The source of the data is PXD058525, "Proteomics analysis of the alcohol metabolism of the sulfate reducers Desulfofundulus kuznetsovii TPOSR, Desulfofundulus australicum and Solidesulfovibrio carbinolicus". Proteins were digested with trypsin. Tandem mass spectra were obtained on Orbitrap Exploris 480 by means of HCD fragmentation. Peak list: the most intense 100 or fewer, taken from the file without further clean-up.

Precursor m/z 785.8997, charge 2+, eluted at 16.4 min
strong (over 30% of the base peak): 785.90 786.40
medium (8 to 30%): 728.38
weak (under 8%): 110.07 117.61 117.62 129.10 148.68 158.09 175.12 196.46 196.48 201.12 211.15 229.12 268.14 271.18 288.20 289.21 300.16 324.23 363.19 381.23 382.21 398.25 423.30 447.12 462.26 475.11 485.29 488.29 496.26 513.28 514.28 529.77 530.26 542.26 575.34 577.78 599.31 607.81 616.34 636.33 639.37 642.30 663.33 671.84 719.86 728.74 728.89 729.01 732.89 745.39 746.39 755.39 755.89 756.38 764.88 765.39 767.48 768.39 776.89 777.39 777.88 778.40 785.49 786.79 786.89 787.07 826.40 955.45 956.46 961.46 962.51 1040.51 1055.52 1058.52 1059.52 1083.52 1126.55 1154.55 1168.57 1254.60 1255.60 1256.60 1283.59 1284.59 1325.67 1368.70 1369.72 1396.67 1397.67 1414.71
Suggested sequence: DLAGRPSEEQAELR
Certainty: near certain
Modified residues: none
Monoisotopic mass: 1569.7747 Da
Precursor error: +6.5 ppm
Bonds covered: 12 of 13
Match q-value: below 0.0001
Protein: MBL fold hydrolase (C3Y92_09915, A0A4V0YQU5)
Neutral mass: 1569.785 Da
Stretches of unproven order: S7-E8
What each peak is: 175.12 [y(1)+], 288.20 [y(2)+], 488.29 [y(4)+], 616.34 [y(5)+], 745.39 [y(6)+], 961.46 [y(8)+], 1058.52 [y(9)+], 529.77 [y(9)++], 607.81 [y(10)++], 636.33 [y(11)++], 671.84 [y(12)++], 728.38 [y(13)++], 229.12 [b(2)+], 300.16 [b(3)+], 513.28 [b(5)+], 826.40 [b(8)+], 955.45 [b(9)+], 1083.52 [b(10)+], 542.26 [b(10)++], 1154.55 [b(11)+], 577.78 [b(11)++], 1283.59 [b(12)+], 642.30 [b(12)++], 1396.67 [b(13)+], 158.09 [y(1)-NH3+], 271.18 [y(2)-NH3+], 1040.51 [y(9)-H2O+], 1254.60 [y(11)-NH3+], 1325.67 [y(12)-NH3+], 663.33 [y(12)-NH3++], 496.26 [b(5)-NH3+], 201.12 [a(2)+], 485.29 [a(5)+], 1055.52 [a(10)+], 1126.55 [a(11)+], 1255.60 [a(12)+], 776.89 [prec-H2O++], 777.39 [prec-NH3++], 785.90 [prec++], 398.25 [internal LAGR], 289.21 [y(2)+ M+1], 728.89 [y(13)++ M+1], 746.39 [y(6)+ M+1], 777.88 [prec-NH3++ M+1], 786.40 [prec++ M+1], 1059.52 [y(9)+ M+1], 1256.60 [a(12)+ M+1], 1284.59 [b(12)+ M+1], 1397.67 [b(13)+ M+1]